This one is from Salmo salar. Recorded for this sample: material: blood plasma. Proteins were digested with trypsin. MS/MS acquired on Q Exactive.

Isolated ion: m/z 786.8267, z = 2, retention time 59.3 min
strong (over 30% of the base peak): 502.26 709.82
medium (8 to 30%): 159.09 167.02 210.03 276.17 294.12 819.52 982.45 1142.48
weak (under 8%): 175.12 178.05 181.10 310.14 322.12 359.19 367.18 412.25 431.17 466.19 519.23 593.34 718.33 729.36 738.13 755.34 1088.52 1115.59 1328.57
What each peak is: 175.12 is y1 +R, 276.17 is y2 +T, 502.26 is y4 +PE, 982.45 is y8, 1142.48 is y9 +C[Carbamidomethyl], 431.17 is b3 +M[Oxidation]PW, 181.10 is b2-CH4SO, 367.18 is b3-CH4SO, 159.09 is immonium W
Candidates:
- M[Oxidation]PWC[Carbamidomethyl]YTTDPETR - near certain
Elemental formula: C67H97N17O23S2; Theoretical neutral mass: 1571.6385 Da; Error: +0.2 ppm; Intensity explained: 53%; Cleavages seen: 5 of 11; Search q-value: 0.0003; From protein: Plasminogen (plg, A0A1S3S8H0); Residues: 331-342; Residues the ladder does not order: M1-W3, Y5-D8, P9-E10